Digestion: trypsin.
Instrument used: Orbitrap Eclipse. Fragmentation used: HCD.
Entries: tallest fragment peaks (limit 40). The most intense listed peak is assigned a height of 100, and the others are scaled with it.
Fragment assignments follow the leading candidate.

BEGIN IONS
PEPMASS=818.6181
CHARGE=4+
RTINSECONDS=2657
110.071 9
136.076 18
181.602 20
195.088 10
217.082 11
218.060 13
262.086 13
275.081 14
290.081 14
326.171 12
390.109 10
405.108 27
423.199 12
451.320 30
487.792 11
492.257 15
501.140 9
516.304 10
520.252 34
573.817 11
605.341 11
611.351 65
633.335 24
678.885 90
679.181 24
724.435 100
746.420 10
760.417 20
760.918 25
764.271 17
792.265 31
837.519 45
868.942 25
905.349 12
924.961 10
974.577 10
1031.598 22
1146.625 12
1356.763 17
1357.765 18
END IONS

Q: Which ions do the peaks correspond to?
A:
451.320 y1 +K[+304.2071]
611.351 y2 +C[+57.0215]
724.435 y3 +L
837.519 y4 +I
974.577 y5 +H
487.792 y5++
1031.598 y6 +G
516.304 y6++
1146.625 y7 +D
573.817 y7++
1356.763 y9 +PL
678.885 y9++
760.417 y10++ +Y
868.942 y12++ +GC[+57.0215]
290.081 b2 +C[+57.0215]E
405.108 b3 +D
679.181 b6 +C[+57.0215]GG
792.265 b7 +L
905.349 b8 +L
262.086 a2
764.271 a7
195.088 int. GH
217.082 int. SE
218.060 int. C[+57.0215]G
275.081 int. C[+57.0215]GG
326.171 int. PLD
390.109 int. DC[+57.0215]GG
423.199 int. LDGH
520.252 int. PLDGH
633.335 int. PLDGHI
110.071 imm(H)
136.076 imm(Y)
760.918 y10++ 13C
1357.765 y9 13C

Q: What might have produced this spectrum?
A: C[+57.0215]EDC[+57.0215]GGLLSEGDNQGC[+57.0215]YPLDGHILC[+57.0215]K[+304.2071] (prob. 99%)

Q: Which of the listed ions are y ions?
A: y1, y2, y3, y4, y5, y6, y7, y9, y10 and y12.

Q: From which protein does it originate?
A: Lipoma-preferred partner homolog (Lpp, Q8BFW7), residues 570 to 595.